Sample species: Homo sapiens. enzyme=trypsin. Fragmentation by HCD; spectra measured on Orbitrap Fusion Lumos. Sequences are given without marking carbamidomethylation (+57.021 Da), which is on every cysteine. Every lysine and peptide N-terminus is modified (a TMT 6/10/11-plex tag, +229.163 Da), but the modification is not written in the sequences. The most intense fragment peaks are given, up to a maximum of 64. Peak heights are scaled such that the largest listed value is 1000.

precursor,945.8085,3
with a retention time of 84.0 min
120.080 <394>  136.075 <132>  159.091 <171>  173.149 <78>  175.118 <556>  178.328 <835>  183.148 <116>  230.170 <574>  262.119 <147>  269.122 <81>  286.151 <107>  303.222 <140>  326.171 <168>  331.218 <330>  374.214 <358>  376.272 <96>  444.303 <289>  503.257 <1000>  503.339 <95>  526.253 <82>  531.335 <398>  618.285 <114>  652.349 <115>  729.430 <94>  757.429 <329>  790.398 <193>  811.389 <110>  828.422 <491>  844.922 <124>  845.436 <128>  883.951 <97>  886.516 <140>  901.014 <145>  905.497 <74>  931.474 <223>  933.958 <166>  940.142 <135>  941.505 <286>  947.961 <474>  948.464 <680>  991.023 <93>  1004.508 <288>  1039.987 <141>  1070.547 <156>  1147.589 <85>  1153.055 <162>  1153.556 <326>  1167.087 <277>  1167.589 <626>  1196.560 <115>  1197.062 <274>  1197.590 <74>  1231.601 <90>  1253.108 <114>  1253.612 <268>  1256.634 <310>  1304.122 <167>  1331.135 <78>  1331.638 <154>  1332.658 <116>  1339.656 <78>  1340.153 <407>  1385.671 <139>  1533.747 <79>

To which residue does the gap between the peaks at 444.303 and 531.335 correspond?
A difference of 87.032 is observed; it matches serine (S), residue mass 87.032.

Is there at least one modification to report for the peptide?
Negative.

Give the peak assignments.
120.080 → imm. F
159.091 → imm. W
175.118 → y(1)
230.170 → whole tag
262.119 → internal FN
286.151 → y(2)-17
303.222 → a(1)
326.171 → internal PLD
331.218 → b(1)
374.214 → y(3)
444.303 → b(2)
503.257 → y(4)
503.339 → a(3)
526.253 → internal PLDEA
531.335 → b(3)
618.285 → y(5)
652.349 → b(9)^2
729.430 → a(5)
757.429 → b(5)
790.398 → b(11)^2
811.389 → y(7)-17
828.422 → y(7)
844.922 → y(13)^2
940.142 → parent-17^3
941.505 → y(8)
947.961 → b(13)^2
948.464 → b(13)^2 iso1
1004.508 → b(14)^2
1070.547 → y(9)
1147.589 → b(8)
1153.055 → y(18)^2
1153.556 → y(18)^2 iso1
1167.087 → b(17)^2
1167.589 → b(17)^2 iso1
1196.560 → y(19)^2
1197.062 → y(19)^2 iso1
1231.601 → b(18)^2
1253.108 → y(20)^2
1253.612 → y(20)^2 iso1
1256.634 → y(10)
1385.671 → y(11)

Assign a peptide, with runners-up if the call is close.
  TLSPEFNERFEWELPLDEAQR 99%

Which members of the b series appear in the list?
b1, b2, b3, b5, b8, b9, b11, b13, b14, b17 and b18.

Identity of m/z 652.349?
The ion at m/z 652.349 is b(9)^2, corresponding to the first 9 residues (TLSPEFNER), charge 2+.

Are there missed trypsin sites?
Yes, 1; the enzyme did not cut after R9.